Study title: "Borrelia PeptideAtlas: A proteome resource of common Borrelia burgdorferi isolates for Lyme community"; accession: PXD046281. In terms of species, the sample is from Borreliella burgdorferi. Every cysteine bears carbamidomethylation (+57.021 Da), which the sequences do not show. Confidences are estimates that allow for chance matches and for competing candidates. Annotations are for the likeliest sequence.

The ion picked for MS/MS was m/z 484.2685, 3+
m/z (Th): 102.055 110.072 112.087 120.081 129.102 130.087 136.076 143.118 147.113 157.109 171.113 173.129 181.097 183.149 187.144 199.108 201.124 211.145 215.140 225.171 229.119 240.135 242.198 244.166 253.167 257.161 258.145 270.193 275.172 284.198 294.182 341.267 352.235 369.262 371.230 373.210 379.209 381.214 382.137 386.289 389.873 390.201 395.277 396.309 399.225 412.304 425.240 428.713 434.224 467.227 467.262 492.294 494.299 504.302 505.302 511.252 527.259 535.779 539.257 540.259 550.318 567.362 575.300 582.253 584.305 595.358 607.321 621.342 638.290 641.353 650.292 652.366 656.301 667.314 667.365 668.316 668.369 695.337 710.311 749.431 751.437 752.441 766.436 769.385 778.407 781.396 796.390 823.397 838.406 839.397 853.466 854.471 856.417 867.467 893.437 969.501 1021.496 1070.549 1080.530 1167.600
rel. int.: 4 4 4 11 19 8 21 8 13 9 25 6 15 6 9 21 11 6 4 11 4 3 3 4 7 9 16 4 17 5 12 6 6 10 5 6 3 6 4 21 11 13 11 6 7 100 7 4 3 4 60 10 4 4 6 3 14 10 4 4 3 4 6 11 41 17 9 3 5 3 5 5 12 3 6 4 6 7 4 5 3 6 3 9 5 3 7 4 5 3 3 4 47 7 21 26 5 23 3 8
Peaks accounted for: 147.113 y1, 275.172 y2, 390.201 y3, 527.259 y4, 656.301 y5, 769.385 y6, 856.417 y7, 428.713 y7 2+, 969.501 y8, 1070.549 y9, 535.779 y9 2+, 1167.600 y10, 584.305 y10 2+, 389.873 y10 3+, 171.113 b2, 284.198 b3, 129.102 y1-H2O, 130.087 y1-NH3, 257.161 y2-H2O, 258.145 y2-NH3, 638.290 y5-H2O, 838.406 y7-H2O, 839.397 y7-NH3, 575.300 y10-H2O 2+, 143.118 a2, 382.137 internal EHN[Deamidated], 399.225 internal PTIS, 467.227 internal SIEH, 641.353 internal PTISIE, 102.055 E immonium, 110.072 H immonium
Sequence: IGIPTISIEHN[Deamidated]QK
Probability correct: 99%
Modified residues: deamidation on N11
Calculated monoisotopic mass: 1449.7827 Da
Intensity explained: 38%
Observed mass: 1449.784 Da